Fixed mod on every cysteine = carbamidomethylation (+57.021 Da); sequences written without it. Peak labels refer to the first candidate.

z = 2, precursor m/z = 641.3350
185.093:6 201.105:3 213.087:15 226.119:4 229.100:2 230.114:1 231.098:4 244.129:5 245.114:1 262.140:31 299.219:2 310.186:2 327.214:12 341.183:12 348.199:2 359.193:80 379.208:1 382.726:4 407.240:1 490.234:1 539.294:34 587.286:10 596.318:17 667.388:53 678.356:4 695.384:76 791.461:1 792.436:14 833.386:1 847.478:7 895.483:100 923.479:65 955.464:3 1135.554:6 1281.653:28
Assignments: {"262.140": "y2", "359.193": "y3", "490.234": "y4", "587.286": "y5", "955.464": "y9", "327.214": "b3", "539.294": "b5", "596.318": "b6", "695.384": "b7", "348.199": "b7(2+)", "792.436": "b8", "923.479": "b9", "1135.554": "b11", "244.129": "y2-18", "245.114": "y2-17", "341.183": "y3-18", "310.186": "b3-17", "407.240": "b4-17", "678.356": "b7-17", "299.219": "a3", "667.388": "a7", "895.483": "a9", "185.093": "int(PD-28)", "201.105": "int(PM-28)", "213.087": "int(PD)", "229.100": "int(PM)"}
Match: LGRPDGVPMPDK [99%]
Modified residues: none; Formula: C55H92N16O17S; Error: +0.6 ppm; Explained intensity: 92%; Bond coverage: 8 of 11; Measured neutral mass: 1280.655 Da; Order not shown by the fragments: L1-R3, P4-D5

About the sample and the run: Organism(s): Homo sapiens. Conditions of this sample: strain: SupT1; material: whole-cell lysate; dataset: whole-cell proteome. Peptides were generated by digestion with trypsin. Source instrument: Q Exactive. The software merged each recognised isotope cluster into one peak at charge 1.